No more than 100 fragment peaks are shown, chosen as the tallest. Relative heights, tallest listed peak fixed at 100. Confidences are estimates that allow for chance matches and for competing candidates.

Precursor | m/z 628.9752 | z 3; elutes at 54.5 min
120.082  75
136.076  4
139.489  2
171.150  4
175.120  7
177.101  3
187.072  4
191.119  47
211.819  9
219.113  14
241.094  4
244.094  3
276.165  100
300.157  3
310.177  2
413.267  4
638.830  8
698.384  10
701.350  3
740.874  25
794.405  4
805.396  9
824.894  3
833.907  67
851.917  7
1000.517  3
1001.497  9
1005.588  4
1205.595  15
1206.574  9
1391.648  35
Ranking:
- AFGEGFC(cam)VYRPPIDTR, highly likely
Molecular formula: C85H125N23O24S
Precursor mass error: +2.6 ppm
Backbone bonds with an ion: 7 of 15
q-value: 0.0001
Taxon: Brucella abortus
Precursor neutral mass: 1883.904 Da
Marked peaks:
* 175.12 = y1+
* 276.17 = y2+
* 698.38 = y6+
* 638.83 = y10++
* 740.87 = y12++
* 805.40 = y13++
* 833.91 = y14++
* 219.11 = b2+
* 1000.52 = y8-NH3+
* 824.89 = y14-H2O++
* 191.12 = a2+
* 187.07 = int. GE
* 244.09 = int. GEG
* 120.08 = F immonium
* 136.08 = Y immonium

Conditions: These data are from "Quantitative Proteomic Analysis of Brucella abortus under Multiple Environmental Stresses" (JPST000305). The sample was taken from Brucella abortus. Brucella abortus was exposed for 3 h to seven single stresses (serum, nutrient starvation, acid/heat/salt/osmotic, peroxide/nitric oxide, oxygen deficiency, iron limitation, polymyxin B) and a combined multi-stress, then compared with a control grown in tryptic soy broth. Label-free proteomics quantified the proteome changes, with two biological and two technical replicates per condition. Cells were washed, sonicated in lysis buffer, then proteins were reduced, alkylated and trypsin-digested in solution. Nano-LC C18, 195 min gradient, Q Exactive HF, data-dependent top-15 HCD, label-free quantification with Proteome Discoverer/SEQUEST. Conditions of this sample: strain: 104-M; material: cells. The proteins were cleaved with trypsin.